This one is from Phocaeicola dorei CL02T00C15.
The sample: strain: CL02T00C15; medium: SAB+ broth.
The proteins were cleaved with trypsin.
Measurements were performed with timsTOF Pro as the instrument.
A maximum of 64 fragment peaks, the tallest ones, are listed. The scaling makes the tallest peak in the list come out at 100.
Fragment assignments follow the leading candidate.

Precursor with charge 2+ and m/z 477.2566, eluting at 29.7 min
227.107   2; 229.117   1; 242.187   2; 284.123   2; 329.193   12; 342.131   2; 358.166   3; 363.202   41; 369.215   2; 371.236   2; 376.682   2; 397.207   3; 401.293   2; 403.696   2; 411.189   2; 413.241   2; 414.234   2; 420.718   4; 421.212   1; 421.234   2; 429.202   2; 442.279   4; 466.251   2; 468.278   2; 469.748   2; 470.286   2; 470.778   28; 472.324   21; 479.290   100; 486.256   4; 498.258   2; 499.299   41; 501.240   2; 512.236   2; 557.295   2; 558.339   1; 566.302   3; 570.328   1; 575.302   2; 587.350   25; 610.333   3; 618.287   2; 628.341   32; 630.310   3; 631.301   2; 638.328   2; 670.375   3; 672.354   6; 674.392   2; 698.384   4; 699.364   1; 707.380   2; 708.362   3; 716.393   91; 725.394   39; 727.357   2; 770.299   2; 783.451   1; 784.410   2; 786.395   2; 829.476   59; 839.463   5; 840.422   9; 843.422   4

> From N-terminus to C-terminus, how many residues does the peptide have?
It has 9 residues.

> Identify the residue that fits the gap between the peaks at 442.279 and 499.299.
The observed gap, 57.020, agrees with the residue mass of glycine (G), 57.021.

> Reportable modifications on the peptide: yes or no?
No modification to report.

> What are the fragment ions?
329.193 (y3) | 442.279 (y4) | 499.299 (y5) | 628.341 (y6) | 725.394 (y7) | 363.202 (y7^2) | 840.422 (y8) | 420.718 (y8^2) | 229.117 (b2) | 512.236 (b5) | 610.333 (y6-H2O) | 707.380 (y7-H2O) | 708.362 (y7-NH3) | 284.123 (int(PEG)) | 342.131 (int(DPE)) | 397.207 (int(PEGL))

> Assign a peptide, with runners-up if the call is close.
IDPEGLPGR (confidence 99%)

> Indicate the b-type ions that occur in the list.
b2 and b5.